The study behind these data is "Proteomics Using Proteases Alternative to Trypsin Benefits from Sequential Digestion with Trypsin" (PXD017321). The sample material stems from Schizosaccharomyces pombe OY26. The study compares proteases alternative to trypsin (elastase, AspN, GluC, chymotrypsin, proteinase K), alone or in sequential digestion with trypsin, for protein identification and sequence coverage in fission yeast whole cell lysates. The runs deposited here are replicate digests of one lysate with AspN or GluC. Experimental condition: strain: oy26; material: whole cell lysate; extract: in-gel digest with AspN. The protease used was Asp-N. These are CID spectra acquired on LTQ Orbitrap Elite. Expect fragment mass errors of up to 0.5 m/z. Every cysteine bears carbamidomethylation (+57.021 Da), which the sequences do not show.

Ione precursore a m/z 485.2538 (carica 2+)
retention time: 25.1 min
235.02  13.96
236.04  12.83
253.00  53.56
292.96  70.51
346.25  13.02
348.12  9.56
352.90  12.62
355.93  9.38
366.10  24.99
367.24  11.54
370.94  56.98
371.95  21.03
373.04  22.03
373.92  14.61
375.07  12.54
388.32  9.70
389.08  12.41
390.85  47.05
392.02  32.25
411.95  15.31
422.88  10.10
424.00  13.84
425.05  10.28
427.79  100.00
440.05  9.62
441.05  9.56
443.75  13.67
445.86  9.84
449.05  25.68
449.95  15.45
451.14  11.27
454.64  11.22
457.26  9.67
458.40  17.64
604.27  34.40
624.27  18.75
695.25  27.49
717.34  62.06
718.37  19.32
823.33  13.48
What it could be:
- DHLEEAKK, 99%
Theoretical neutral mass: 968.4927 Da | Precursor mass error: +0.3 ppm | Matched intensity: 44% | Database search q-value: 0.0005 | Protein match: Serine/threonine-protein kinase ppk14 (ppk14, Q09831) | Measured neutral mass: 968.493 Da | Stretches of unproven order: none
Identified fragments:
235.02	b2-18
253.00	b2
346.25	y3
348.12	b3-18
366.10	b3
427.79	y7^2
457.26	y4-18
604.27	y5
624.27	b5
695.25	b6
717.34	y6
718.37	y6 13C
823.33	b7